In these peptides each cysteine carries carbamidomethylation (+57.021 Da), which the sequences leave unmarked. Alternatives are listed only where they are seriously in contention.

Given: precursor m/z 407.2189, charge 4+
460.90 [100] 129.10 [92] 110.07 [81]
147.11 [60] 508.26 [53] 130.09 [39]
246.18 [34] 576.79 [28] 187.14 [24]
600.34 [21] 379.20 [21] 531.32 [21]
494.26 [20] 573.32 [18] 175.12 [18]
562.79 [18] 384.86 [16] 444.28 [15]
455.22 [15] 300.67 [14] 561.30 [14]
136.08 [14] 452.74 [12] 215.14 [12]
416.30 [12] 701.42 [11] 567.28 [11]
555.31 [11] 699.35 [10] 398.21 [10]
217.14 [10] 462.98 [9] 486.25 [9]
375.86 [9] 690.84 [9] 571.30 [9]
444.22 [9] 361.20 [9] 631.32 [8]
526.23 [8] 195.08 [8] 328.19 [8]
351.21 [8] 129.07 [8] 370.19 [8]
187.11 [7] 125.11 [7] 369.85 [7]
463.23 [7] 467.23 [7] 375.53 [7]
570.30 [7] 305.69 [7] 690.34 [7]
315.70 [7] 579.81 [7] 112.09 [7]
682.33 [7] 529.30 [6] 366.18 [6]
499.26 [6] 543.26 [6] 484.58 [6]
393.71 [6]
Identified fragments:
y1: 147.11
y2: 246.18
y8²⁺: 486.25
b5²⁺: 328.19
b6²⁺: 393.71
b8²⁺: 508.26
b9²⁺: 576.79
b9³⁺: 384.86
b11²⁺: 690.84
b11³⁺: 460.90
y1-H2O: 129.10
y1-NH3: 130.09
b8-H2O²⁺: 499.26
b11-NH3²⁺: 682.33
HLD internal: 366.18
Imm-H: 110.07
Imm-R-NH3: 112.09
Peptide call: RVRENMTQHLDVK (secure)
PTMs: none; Precursor error: -0.2 ppm; Matched intensity: 52%; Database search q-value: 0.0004; Protein match: Calcium-transporting ATPase (Atp2b4, E9Q828); Location: 1119-1131; Taxon: Mus musculus; Observed mass: 1624.846 Da
Likely co-fragmented peptide: LKEPSLK/2 at m/z 407.75, with y4 444.28, b5 555.31, y5 573.32, y6 701.42

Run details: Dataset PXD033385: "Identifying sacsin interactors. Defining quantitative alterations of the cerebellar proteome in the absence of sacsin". The study covers Homo sapiens and Mus musculus. Sample details: strain: C57BL/6; material: cerebellum; genotype: Sacs knockout; extract: whole tissue lysate (8 M urea); method: Orbitrap Exploris 480. For digestion, trypsin was used. Precursors were fragmented using HCD.